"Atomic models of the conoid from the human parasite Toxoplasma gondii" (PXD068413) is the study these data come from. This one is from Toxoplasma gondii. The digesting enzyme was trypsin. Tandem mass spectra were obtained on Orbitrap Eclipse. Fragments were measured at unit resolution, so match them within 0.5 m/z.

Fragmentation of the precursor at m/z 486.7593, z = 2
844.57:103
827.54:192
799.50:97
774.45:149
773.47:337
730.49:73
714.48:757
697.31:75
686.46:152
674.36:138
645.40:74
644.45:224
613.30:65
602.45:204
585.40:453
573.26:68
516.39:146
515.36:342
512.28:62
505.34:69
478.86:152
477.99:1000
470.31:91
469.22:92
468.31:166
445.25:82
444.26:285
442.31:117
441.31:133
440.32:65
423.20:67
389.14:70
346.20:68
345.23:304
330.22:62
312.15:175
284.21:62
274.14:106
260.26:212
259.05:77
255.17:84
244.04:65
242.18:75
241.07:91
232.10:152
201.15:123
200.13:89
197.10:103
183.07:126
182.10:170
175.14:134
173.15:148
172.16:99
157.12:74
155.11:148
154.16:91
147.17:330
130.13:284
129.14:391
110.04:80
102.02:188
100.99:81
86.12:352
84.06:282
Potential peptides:
* QAEEAVLGR - 99%
Mods: none
Chemical formula: C40H69N13O15
Calculated mass: 971.5036 Da
Bond coverage: 8 of 8
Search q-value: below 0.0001
Protein's organism: Toxoplasma gondii
Order not shown by the fragments: none
Matched peaks: 86.12: imm L/I, 157.12: y1-H2O, 172.16: a2, 175.14: y1, 182.10: b2-H2O, 200.13: b2, 232.10: y2, 312.15: b3-NH3, 345.23: y3, 440.32: b4-H2O, 444.26: y4, 445.25: y4 M+1, 477.99: prec-H2O 2+, 512.28: b5-NH3, 515.36: y5, 516.39: y5 M+1, 644.45: y6, 645.40: y6 M+1, 773.47: y7, 774.45: y7 M+1, 844.57: y8